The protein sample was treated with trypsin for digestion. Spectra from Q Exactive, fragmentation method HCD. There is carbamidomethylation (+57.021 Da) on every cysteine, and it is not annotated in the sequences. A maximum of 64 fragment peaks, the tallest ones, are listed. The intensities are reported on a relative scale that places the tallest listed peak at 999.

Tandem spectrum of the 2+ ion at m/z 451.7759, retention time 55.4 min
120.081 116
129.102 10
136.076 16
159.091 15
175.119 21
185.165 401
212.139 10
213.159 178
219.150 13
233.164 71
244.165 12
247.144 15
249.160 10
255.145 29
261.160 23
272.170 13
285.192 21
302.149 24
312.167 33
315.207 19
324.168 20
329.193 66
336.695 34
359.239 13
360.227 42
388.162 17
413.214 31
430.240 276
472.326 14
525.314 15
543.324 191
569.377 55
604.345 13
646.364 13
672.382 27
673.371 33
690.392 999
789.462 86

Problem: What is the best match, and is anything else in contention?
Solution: LVFLTGPR
Probability correct: 99%

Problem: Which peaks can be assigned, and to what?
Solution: y6 690.392 | a2 185.165 | y4 430.240 | y5 543.324 | b2 213.159 | imm. F 120.081 | y7 789.462 | internal FL-CO 233.164 | y3 329.193 | b3 360.227 | y6-H2O 2+ 336.695 | y3-NH3 312.167 | y6-NH3 673.371 | y4-NH3 413.214 | y2-NH3 255.145 | y6-H2O 672.382 | internal FL 261.160 | y1 175.119 | internal VF 247.144 | y5-H2O 525.314 | internal VF-CO 219.150 | y2 272.170

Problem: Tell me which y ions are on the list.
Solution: y1, y2, y3, y4, y5, y6 and y7.

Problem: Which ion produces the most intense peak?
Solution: What appears at m/z 690.392 is y6, namely the last 6 residues (FLTGPR), charge 1+.

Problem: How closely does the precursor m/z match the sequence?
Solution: Calculated m/z 451.7765 implies an error of -1.4 ppm.